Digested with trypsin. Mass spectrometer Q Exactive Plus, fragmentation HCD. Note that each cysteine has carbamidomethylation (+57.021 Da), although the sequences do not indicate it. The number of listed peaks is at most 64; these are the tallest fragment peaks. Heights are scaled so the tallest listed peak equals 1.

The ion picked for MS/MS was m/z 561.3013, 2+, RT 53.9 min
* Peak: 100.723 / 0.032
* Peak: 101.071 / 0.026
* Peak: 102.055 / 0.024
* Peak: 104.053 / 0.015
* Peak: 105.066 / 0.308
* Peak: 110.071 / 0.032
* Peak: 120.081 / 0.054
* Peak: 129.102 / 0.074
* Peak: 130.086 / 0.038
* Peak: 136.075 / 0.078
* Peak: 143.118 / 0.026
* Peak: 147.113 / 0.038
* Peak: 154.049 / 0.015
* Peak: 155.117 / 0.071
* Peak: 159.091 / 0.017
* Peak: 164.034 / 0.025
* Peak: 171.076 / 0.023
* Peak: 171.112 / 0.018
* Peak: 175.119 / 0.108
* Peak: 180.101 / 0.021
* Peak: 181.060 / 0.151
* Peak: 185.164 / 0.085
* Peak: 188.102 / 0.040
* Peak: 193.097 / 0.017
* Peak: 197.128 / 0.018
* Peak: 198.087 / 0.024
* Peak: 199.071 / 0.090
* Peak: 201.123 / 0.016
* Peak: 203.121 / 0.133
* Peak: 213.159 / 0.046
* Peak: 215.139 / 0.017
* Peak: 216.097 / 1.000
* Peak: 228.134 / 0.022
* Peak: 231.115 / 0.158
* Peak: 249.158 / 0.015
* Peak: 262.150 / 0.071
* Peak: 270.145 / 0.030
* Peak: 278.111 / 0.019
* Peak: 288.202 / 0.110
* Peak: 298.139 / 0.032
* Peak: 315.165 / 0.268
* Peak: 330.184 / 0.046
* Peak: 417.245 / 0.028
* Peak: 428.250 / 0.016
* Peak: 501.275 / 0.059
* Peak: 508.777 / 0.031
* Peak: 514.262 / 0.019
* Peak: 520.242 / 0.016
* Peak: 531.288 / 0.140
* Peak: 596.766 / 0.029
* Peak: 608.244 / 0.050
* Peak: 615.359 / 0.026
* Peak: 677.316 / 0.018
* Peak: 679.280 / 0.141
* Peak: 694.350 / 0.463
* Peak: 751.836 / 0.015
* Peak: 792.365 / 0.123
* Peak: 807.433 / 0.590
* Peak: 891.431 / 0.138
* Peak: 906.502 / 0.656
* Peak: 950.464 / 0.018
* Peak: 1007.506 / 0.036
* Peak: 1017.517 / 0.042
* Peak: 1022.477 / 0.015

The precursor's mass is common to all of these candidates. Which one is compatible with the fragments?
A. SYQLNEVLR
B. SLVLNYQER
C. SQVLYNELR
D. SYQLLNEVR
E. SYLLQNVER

C, peptide SQVLYNELR. Count of matched b and y ions: 2 for A, 3 for B, 10 for C, 1 for D and 1 for E.

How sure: 99%
Peak identities:
b2	216.10
y7	906.50
y6	807.43
y5	694.35
b3	315.17
y4	531.29
y2	288.20
y1	175.12
b2-NH3	199.07
internal-VL-CO	185.16
immonium Y	136.08
internal-VL	213.16
a2	188.10
b3-NH3	298.14
y8-H2O²⁺	508.78
y3	417.25
immonium Q	101.07
immonium E	102.06
b2-H2O	198.09
internal-QV	228.13
internal-YN	278.11
y4-NH3	514.26
b4	428.25
internal-LYNE	520.24